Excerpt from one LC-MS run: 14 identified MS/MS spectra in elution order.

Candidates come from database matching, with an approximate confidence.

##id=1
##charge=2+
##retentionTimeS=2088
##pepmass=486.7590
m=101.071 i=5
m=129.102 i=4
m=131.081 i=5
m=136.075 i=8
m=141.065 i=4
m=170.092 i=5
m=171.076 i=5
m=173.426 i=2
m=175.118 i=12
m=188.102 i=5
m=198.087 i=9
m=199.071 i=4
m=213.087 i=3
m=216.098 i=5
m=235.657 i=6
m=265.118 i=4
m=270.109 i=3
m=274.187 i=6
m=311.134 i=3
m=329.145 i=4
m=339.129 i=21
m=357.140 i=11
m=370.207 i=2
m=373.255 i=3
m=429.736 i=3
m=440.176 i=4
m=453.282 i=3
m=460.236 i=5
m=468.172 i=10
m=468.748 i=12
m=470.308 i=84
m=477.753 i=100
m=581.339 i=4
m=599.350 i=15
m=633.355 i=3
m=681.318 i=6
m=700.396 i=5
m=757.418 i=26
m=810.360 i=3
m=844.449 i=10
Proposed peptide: QSGTEPVVR
Estimated confidence: 0.99
PTMs: none
Matched intensity: 75%
Precursor neutral mass: 971.503 Da
Annotated peaks: 101.071 a1 | 175.118 y1 | 188.102 a2 | 198.087 b2-18 | 199.071 b2-17 | 216.098 b2 | 235.657 y4^2+ | 274.187 y2 | 357.140 b4-17 | 370.207 y7-18^2+ | 373.255 y3 | 453.282 y4-17 | 470.308 y4 | 477.753 parent-18^2+ | 581.339 y5-18 | 599.350 y5 | 681.318 b7-18 | 700.396 y6 | 757.418 y7 | 844.449 y8

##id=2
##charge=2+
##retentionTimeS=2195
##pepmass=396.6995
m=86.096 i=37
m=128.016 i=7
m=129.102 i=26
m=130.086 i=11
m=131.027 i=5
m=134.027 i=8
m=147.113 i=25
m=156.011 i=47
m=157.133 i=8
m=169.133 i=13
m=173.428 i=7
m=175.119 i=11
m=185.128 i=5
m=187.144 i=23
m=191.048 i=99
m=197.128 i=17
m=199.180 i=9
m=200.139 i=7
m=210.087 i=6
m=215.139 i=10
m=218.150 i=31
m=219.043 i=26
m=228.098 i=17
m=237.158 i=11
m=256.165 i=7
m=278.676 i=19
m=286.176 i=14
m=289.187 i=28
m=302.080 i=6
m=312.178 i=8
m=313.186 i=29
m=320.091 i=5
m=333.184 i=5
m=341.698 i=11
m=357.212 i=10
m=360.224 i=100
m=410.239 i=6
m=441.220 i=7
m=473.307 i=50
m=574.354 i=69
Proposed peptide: GC[+58.0055]TIAAAK
Estimated confidence: 0.90
Precursor neutral mass: 791.384 Da
Annotated peaks: 86.096 immonium L/I | 129.102 y1-18 | 130.086 y1-17 | 147.113 y1 | 157.133 int IA-28 | 185.128 int IA | 187.144 int TI-28 | 191.048 a2 | 197.128 int TI-18 | 200.139 y2-18 | 215.139 int TI | 218.150 y2 | 219.043 b2 | 237.158 y5^2+ | 256.165 int IAA | 278.676 y6-18^2+ | 286.176 int TIA | 289.187 y3 | 302.080 b3-18 | 320.091 b3 | 357.212 int TIAA | 360.224 y4 | 473.307 y5 | 574.354 y6

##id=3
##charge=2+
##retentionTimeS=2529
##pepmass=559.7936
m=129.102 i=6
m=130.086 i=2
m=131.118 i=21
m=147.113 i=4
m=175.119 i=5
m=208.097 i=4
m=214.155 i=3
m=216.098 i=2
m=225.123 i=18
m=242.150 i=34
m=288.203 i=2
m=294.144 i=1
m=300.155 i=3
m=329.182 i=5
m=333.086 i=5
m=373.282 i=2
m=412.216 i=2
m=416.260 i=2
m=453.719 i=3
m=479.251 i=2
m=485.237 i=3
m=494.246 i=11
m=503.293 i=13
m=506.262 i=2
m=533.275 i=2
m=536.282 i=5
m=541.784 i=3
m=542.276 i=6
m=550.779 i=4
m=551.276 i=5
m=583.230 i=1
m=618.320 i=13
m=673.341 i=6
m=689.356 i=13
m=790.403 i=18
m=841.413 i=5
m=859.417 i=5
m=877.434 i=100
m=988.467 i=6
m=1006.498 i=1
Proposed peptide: LQSTADSQLR
Estimated confidence: 0.99
PTMs: none
Matched intensity: 74%
Precursor neutral mass: 1117.573 Da
Annotated peaks: 175.119 y1 | 214.155 a2 | 216.098 int QS | 225.123 b2-17 | 242.150 b2 | 288.203 y2 | 329.182 b3 | 412.216 b4-18 | 416.260 y3 | 494.246 y9-18^2+ | 503.293 y4 | 551.276 parent-17^2+ | 618.320 y5 | 689.356 y6 | 790.403 y7 | 859.417 y8-18 | 877.434 y8 | 988.467 y9-17

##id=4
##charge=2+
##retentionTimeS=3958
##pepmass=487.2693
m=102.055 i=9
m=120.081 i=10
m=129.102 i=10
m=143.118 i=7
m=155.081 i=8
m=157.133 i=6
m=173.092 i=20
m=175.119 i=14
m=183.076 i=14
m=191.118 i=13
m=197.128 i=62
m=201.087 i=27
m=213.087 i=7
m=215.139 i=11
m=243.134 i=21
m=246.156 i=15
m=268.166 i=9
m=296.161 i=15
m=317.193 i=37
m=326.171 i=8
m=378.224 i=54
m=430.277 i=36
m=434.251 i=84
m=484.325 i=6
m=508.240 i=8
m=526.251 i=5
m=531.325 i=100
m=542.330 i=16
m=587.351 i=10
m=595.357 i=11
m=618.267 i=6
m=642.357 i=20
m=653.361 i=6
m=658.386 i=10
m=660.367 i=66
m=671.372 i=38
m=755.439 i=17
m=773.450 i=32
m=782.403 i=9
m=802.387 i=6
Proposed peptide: EALETLAAR
Estimated confidence: 0.99
PTMs: none
Matched intensity: 67%
Precursor neutral mass: 972.524 Da
Annotated peaks: 102.055 a1 | 173.092 a2 | 175.119 y1 | 183.076 b2-18 | 197.128 int TL-18 | 201.087 b2 | 215.139 int TL | 243.134 int LE | 246.156 y2 | 296.161 b3-18 | 317.193 y3 | 378.224 y7-18^2+ | 430.277 y4 | 526.251 b5-18 | 531.325 y5 | 642.357 y6-18 | 660.367 y6 | 755.439 y7-18 | 773.450 y7

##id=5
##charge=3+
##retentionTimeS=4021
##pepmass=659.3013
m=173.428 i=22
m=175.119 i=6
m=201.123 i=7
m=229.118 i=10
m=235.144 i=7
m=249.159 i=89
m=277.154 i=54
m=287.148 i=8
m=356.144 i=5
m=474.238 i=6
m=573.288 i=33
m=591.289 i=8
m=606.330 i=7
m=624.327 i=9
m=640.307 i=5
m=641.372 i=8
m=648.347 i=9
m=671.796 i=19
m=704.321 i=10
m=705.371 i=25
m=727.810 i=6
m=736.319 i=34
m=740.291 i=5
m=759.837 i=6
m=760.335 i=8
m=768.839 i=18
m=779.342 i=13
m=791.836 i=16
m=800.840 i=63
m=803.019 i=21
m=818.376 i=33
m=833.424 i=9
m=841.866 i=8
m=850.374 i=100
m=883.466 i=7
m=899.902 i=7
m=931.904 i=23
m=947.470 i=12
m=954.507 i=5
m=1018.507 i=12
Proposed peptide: LYVEEC[+58.0055]YANQGPTM[+15.9949]KR
Estimated confidence: 0.90
Precursor neutral mass: 1974.882 Da
Annotated peaks: 175.119 y1 | 201.123 int VE-28 | 229.118 int VE | 249.159 a2 | 277.154 b2 | 474.238 y8^2+ | 591.289 y10^2+ | 641.372 y6-64 | 648.347 y5 | 671.796 y11^2+ | 704.321 y12-64^2+ | 705.371 y6 | 727.810 y12-17^2+ | 736.319 y12^2+ | 768.839 y13-64^2+ | 791.836 y13-18^2+ | 800.840 y13^2+ | 818.376 y14-64^2+ | 833.424 y7 | 841.866 y14-17^2+ | 850.374 y14^2+ | 899.902 y15-64^2+ | 931.904 y15^2+ | 947.470 y8 | 954.507 y9-64 | 1018.507 y9

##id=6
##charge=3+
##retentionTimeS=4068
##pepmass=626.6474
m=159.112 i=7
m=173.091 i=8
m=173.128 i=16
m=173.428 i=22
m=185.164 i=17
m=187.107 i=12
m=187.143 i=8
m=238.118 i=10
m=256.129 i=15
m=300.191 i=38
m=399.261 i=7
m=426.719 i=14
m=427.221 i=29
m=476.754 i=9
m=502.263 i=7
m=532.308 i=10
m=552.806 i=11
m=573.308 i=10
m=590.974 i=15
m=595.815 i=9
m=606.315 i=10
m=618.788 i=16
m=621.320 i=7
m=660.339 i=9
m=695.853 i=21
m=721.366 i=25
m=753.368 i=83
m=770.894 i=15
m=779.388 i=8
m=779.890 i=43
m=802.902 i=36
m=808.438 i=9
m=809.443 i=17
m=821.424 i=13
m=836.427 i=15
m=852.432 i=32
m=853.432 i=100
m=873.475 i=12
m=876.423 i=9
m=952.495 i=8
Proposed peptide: ATTVDAEGM[Oxidation]IAEGREIAK
Estimated confidence: 0.90
PTMs: oxidation on M9
Matched intensity: 43%
Precursor neutral mass: 1876.920 Da
Annotated peaks: 173.091 b2 | 256.129 b3-18 | 595.815 y11^2+ | 660.339 y12^2+ | 695.853 y13^2+ | 721.366 y14-64^2+ | 753.368 y14^2+ | 802.902 y15^2+ | 821.424 y16-64^2+ | 853.432 y16^2+ | 873.475 y8

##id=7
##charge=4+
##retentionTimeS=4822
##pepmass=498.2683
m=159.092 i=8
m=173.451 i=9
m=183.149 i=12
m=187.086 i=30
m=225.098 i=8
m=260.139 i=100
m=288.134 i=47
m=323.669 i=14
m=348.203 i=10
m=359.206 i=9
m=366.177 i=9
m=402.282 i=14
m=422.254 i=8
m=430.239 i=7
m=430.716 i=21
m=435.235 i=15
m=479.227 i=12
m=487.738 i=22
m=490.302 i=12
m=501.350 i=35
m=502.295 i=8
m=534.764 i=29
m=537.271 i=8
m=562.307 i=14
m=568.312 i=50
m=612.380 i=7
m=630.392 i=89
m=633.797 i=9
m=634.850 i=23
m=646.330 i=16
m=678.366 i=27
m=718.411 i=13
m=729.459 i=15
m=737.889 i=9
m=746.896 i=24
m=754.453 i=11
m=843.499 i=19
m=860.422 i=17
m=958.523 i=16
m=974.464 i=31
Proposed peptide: TWPLHSPNVDNVEVVRK
Estimated confidence: 0.99
PTMs: none
Matched intensity: 64%
Precursor neutral mass: 1989.044 Da
Annotated peaks: 159.092 immonium W | 225.098 int HS | 260.139 a2 | 288.134 b2 | 348.203 int PLH | 402.282 y3 | 422.254 y7^2+ | 435.235 int PLHS | 501.350 y4 | 568.312 y15^3+ | 612.380 y5-18 | 630.392 y5 | 634.850 y11^2+ | 646.330 int PLHSPN | 678.366 y12^2+ | 729.459 y6 | 737.889 y13-18^2+ | 746.896 y13^2+ | 843.499 y7 | 958.523 y8

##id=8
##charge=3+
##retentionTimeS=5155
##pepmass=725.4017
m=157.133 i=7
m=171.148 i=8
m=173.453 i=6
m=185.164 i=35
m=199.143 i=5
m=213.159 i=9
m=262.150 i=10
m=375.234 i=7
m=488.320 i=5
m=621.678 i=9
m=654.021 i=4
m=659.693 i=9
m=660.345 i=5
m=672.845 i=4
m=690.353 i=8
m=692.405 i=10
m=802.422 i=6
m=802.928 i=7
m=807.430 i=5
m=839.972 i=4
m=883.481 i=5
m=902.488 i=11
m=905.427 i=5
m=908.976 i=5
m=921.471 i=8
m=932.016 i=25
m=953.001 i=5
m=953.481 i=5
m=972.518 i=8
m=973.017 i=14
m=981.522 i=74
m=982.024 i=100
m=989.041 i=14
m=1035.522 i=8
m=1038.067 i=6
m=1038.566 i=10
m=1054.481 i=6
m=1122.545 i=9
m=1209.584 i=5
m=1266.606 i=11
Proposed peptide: VIGTSLEESRLTIEEEKLK
Estimated confidence: 0.90
PTMs: none
Matched intensity: 58%
Precursor neutral mass: 2173.183 Da
Annotated peaks: 185.164 a2 | 213.159 b2 | 802.422 y13^2+ | 802.928 y13^2+ iso1 | 902.488 y15^2+ | 953.001 y16^2+ | 972.518 y8-17 | 973.017 y17-17^2+ | 981.522 y17^2+ | 982.024 y17^2+ iso1 | 1038.067 y18^2+ | 1038.566 y18^2+ iso1
Probably mixed in: ALGSSNNDGFIISR [z=2] - 262.150 y2 | 375.234 y3 | 488.320 y4 | 692.405 y6 | 807.430 y7 | 921.471 y8 | 1035.522 y9 | 1122.545 y10 | 1209.584 y11 | 1266.606 y12

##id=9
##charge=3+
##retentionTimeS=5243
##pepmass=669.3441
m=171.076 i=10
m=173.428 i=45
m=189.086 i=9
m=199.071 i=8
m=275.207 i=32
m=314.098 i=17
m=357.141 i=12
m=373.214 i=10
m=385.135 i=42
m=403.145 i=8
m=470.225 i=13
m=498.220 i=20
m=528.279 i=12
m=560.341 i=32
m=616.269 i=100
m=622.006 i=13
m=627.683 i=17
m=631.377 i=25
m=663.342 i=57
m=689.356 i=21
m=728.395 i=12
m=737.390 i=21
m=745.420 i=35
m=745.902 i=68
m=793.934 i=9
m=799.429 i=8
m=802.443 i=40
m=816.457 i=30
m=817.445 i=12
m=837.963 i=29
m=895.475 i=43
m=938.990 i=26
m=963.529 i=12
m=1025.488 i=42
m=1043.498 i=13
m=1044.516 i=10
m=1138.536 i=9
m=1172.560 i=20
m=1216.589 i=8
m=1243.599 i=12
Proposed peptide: ESDAILREEFANAGLDKK
Estimated confidence: 0.99
PTMs: none
Matched intensity: 74%
Precursor neutral mass: 2005.010 Da
Annotated peaks: 189.086 a2 | 199.071 b2-18 | 275.207 y2 | 314.098 b3-18 | 373.214 y7^2+ | 385.135 b4-18 | 403.145 b4 | 498.220 b5-18 | 528.279 int LREE | 560.341 y5 | 631.377 y6 | 663.342 parent-18^3+ | 689.356 y12^2+ | 728.395 y7-17 | 737.390 y13-17^2+ | 745.420 y7 | 745.902 y13^2+ | 793.934 y14-17^2+ | 799.429 y8-17 | 802.443 y14^2+ | 816.457 y8 | 837.963 y15^2+ | 895.475 y16^2+ | 938.990 y17^2+ | 963.529 y9 | 1025.488 b9-18 | 1043.498 b9 | 1172.560 b10-18 | 1243.599 b11-18

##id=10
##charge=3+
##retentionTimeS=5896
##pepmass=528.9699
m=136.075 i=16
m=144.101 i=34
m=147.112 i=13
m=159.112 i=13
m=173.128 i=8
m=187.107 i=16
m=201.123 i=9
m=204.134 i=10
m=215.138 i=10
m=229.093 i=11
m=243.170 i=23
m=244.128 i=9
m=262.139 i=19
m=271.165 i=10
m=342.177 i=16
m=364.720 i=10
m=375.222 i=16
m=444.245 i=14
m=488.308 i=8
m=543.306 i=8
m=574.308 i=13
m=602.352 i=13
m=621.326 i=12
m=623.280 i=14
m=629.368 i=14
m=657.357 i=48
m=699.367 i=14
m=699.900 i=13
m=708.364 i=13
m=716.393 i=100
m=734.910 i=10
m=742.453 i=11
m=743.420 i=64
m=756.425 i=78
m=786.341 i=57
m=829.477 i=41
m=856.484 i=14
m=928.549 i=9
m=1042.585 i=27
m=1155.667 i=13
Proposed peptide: VSDKINVINNLLDK
Estimated confidence: 0.99
PTMs: none
Matched intensity: 67%
Precursor neutral mass: 1583.888 Da
Annotated peaks: 147.112 y1 | 159.112 a2 | 187.107 b2 | 229.093 int NN | 244.128 y2-18 | 262.139 y2 | 342.177 int INN | 375.222 y3 | 444.245 int SDKI | 488.308 y4 | 543.306 b5 | 602.352 y5 | 657.357 b6 | 699.367 y6-17 | 699.900 y12^2+ | 716.393 y6 | 734.910 y13-17^2+ | 743.420 y13^2+ | 756.425 b7 | 829.477 y7 | 928.549 y8 | 1042.585 y9 | 1155.667 y10

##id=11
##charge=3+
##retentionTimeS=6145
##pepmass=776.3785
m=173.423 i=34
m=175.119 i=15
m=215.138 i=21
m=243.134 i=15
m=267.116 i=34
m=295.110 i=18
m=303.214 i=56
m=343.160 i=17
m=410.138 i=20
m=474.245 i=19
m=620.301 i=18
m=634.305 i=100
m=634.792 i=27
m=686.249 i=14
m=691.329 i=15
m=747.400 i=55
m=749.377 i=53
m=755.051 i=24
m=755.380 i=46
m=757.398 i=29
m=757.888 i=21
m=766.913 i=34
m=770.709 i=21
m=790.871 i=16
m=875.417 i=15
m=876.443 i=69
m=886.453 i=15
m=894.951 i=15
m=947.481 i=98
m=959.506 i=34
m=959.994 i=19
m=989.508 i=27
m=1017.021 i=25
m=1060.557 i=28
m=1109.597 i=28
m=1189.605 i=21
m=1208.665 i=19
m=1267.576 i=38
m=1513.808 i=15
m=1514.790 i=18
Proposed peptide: M[Oxidation]FDFEKPNIEIAEISEDKR
Estimated confidence: 0.99
PTMs: oxidation on M1
Matched intensity: 59%
Precursor neutral mass: 2326.114 Da
Annotated peaks: 175.119 y1 | 215.138 int IE-28 | 243.134 int IE | 267.116 a2 | 295.110 b2 | 303.214 y2 | 410.138 b3 | 474.245 y8^2+ | 686.249 b5 | 747.400 y6 | 755.051 parent-64^3+ | 755.380 parent-64^3+ iso1 | 757.398 y13^2+ | 770.709 parent-17^3+ | 790.871 b13^2+ | 876.443 y7 | 947.481 y8 | 959.506 y16^2+ | 1017.021 y17^2+ | 1060.557 y9 | 1189.605 y10 | 1267.576 b10

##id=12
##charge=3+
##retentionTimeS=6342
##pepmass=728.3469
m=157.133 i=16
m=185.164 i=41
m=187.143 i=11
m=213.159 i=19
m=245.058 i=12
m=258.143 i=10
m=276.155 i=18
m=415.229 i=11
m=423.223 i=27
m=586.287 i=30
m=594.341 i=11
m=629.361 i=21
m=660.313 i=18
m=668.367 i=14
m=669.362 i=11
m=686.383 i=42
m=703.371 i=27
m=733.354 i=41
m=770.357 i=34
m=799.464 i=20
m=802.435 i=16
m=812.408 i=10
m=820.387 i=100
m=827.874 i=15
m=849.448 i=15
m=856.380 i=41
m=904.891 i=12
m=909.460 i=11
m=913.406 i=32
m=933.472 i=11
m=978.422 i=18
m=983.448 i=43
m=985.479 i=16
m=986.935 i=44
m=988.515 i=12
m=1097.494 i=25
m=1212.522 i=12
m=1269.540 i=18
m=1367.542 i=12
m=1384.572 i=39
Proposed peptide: TNKATIGIDGDNYSFYFEK
Estimated confidence: 0.99
PTMs: none
Matched intensity: 53%
Precursor neutral mass: 2182.019 Da
Annotated peaks: 258.143 y2-18 | 276.155 y2 | 415.229 b4 | 423.223 y3 | 586.287 y4 | 629.361 b6 | 668.367 b7-18 | 669.362 b7-17 | 686.383 b7 | 733.354 y5 | 799.464 b8 | 820.387 y6 | 983.448 y7 | 1097.494 y8 | 1212.522 y9 | 1269.540 y10 | 1367.542 y11-17 | 1384.572 y11

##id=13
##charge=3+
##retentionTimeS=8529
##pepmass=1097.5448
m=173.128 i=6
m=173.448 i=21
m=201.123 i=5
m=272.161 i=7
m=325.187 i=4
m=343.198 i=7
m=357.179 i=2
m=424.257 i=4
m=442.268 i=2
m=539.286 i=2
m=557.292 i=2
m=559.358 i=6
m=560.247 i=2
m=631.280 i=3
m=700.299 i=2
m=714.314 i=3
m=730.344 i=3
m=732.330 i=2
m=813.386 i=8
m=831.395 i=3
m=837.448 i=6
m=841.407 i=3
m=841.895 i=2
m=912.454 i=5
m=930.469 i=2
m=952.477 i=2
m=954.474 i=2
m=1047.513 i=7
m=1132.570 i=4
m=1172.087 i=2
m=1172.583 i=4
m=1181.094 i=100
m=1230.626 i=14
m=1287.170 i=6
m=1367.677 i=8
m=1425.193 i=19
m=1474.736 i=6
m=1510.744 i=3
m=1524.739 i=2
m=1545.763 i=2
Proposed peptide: TVAAVDC[+58.0055]LVPGIGEIIGGSQREDDYDTLVAR
Estimated confidence: 0.90
Precursor neutral mass: 3289.613 Da
Annotated peaks: 173.128 a2 | 201.123 b2 | 272.161 b3 | 325.187 b4-18 | 343.198 b4 | 357.179 int AAVD | 424.257 b5-18 | 442.268 b5 | 539.286 b6-18 | 557.292 b6 | 559.358 y5 | 700.299 b7-18 | 813.386 b8-18 | 831.395 b8 | 837.448 y7 | 912.454 b9-18 | 930.469 b9 | 952.477 y8 | 954.474 y17^2+ | 1047.513 y19^2+ | 1132.570 y21^2+ | 1172.087 y22-18^2+ | 1172.583 y22-17^2+ | 1181.094 y22^2+ | 1230.626 y23^2+ | 1287.170 y24^2+ | 1367.677 y25^2+ | 1425.193 y26^2+ | 1474.736 y27^2+ | 1545.763 y29^2+

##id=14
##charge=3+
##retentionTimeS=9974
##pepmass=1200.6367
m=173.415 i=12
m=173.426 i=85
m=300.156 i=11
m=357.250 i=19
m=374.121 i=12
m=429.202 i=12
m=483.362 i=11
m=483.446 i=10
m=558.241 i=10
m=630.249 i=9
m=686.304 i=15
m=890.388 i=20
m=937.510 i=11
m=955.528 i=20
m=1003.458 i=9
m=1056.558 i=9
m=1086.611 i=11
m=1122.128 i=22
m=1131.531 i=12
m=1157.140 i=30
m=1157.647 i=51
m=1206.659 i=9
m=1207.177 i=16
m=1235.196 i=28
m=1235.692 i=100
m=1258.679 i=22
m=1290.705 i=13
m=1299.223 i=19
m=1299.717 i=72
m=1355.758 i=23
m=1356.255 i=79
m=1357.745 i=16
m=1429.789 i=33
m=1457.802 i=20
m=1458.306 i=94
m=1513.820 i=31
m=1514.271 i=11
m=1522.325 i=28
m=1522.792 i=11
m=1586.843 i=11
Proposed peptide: IADEEQGFLQGVAAALLTETGKVGFVGGQEINPIK
Estimated confidence: 0.90
PTMs: none
Matched intensity: 37%
Precursor neutral mass: 3598.888 Da
Annotated peaks: 300.156 b3 | 357.250 y3 | 374.121 int DEE | 429.202 b4 | 558.241 b5 | 686.304 b6 | 890.388 b8 | 937.510 y18^2+ | 955.528 y9 | 1003.458 b9 | 1131.531 b10 | 1157.140 y23^2+ | 1157.647 y23^2+ iso1 | 1206.659 y24^2+ | 1235.196 y25^2+ | 1258.679 y12 | 1290.705 y26-17^2+ | 1299.223 y26^2+ | 1355.758 y27^2+ | 1357.745 y13 | 1457.802 y29^2+

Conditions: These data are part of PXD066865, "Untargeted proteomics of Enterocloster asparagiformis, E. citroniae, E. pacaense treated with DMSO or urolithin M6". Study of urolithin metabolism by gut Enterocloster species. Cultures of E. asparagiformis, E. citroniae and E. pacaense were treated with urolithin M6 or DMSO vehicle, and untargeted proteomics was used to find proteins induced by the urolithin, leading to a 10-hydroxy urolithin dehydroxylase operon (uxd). Experimental condition: material: cell lysate; treatment: vehicle (DMSO); time: 4 h. enzyme=trypsin. The experiment used Orbitrap Fusion as its mass spectrometer.